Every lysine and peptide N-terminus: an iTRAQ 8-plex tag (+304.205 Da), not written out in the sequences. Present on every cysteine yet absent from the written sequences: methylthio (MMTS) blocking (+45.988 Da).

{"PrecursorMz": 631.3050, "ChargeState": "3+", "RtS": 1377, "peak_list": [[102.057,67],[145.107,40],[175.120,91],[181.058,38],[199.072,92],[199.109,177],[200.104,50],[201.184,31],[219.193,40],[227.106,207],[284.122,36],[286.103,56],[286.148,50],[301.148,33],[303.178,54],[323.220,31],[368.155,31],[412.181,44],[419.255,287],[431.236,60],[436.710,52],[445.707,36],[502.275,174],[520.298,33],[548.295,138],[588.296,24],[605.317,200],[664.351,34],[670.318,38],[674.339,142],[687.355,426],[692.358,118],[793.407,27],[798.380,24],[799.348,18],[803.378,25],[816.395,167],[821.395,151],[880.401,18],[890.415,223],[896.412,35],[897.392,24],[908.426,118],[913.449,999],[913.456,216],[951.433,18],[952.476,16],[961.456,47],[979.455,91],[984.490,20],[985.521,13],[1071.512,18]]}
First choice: NEGSESAPEGQAQQR
Posterior probability: 99%
PTMs: only the fixed ones
Molecular formula: C68[13C]7H122N25[15N]O31
Error: -2.3 ppm
Explained intensity: 75%
Backbone bonds with an ion: 13 of 14
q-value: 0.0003
Protein: Y-box-binding protein 1 (YBX1, P67809)
Location: 171-185
Annotated peaks: y1 (175.120), internal-QA (200.104), internal-PEG (284.122), y2-NH3 (286.148), y2 (303.178), internal-PEGQ (412.181), b1 (419.255), y3 (431.236), y4 (502.275), a2 (520.298), b2 (548.295), b3-NH3 (588.296), b3 (605.317), y6-NH3 (670.318), b4-H2O (674.339), y6 (687.355), b4 (692.358), y7-H2O (798.380), b5-H2O (803.378), y7 (816.395), b5 (821.395), b6-H2O (890.415), y8-NH3 (896.412), b6 (908.426), y8 (913.449), b7-H2O (961.456), b7 (979.455), y9 (984.490), y10 (1071.512)

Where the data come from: Sampled organism(s): Homo sapiens. Conditions of this sample: strain: Calu-3; material: cells. Enzyme: trypsin. Run on TripleTOF 5600.